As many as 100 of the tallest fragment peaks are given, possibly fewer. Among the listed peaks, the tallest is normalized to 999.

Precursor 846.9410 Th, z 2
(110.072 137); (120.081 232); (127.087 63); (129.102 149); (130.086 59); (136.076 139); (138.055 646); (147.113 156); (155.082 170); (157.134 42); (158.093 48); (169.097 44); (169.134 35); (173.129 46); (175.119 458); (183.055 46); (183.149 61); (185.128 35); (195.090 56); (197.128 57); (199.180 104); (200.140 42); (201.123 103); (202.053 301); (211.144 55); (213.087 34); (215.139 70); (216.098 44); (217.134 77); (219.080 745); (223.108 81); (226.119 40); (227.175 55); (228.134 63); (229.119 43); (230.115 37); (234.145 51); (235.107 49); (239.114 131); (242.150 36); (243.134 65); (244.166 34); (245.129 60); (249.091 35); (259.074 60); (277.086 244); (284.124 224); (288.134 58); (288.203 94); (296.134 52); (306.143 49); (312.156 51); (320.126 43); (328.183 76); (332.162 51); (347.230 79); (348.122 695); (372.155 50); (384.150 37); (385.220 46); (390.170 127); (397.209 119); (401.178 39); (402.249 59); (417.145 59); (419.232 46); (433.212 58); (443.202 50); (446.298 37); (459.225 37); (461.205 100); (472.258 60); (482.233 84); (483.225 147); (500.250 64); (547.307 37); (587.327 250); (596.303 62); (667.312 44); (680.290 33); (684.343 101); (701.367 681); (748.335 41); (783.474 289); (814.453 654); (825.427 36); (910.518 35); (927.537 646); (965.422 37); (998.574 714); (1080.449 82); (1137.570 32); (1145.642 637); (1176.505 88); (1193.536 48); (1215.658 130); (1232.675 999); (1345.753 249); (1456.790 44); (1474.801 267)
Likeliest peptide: AM[Oxidation]ELSFALINGQNIR
Probability correct: 99%
Runners-up: none found
Mods: oxidation on M2
Elemental formula: C73H121N21O23S
Error: +0.6 ppm
Matched intensity: 69%
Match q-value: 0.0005
Neutral mass: 1691.867 Da
Peaks accounted for: 1232.675 = y11; 219.080 = b2; 998.574 = y9; 348.122 = b3; 701.367 = y6; 814.453 = y7; 927.537 = y8; 1145.642 = y10; 175.119 = y1; 1474.801 = y13; 587.327 = y5; 1345.753 = y12; 277.086 = M[Oxidation]E internal; 120.081 = immonium F; 284.124 = b3-CH4SO; 155.082 = b2-CH4SO; 1215.658 = y11-NH3; 390.170 = M[Oxidation]EL internal; 397.209 = b4-CH4SO; 199.180 = LI-CO internal; 201.123 = LS internal; 684.343 = y6-NH3; 461.205 = b4; 288.203 = y2; 215.139 = EL-CO internal; 243.134 = EL internal; 228.134 = IN internal; 259.074 = M[Oxidation]E-H2O internal; 402.249 = y3; 288.134 = SFA-H2O internal; 433.212 = a4; 227.175 = LI internal; 235.107 = SF internal; 306.143 = SFA internal; 158.093 = y1-NH3; 385.220 = y3-NH3; 419.232 = LSFA internal; 173.129 = LS-CO internal; 1456.790 = y13-H2O; 320.126 = a3; 200.140 = IN-CO internal; 157.134 = AL-CO internal; 748.335 = b7-H2O; 185.128 = AL internal; 249.091 = M[Oxidation]E-CO internal; 910.518 = y8-NH3

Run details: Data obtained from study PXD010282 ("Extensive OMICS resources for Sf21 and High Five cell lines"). The study covers Spodoptera frugiperda and Trichoplusia ni. Sample details: strain: Sf21; material: cells; extract: tryptic peptides, high pH reversed-phase prefractionated; method: MaxQuant Andromeda peak list, HCD FTMS. Digested with trypsin. Charge deconvolution was applied to those fragments whose charge was readable.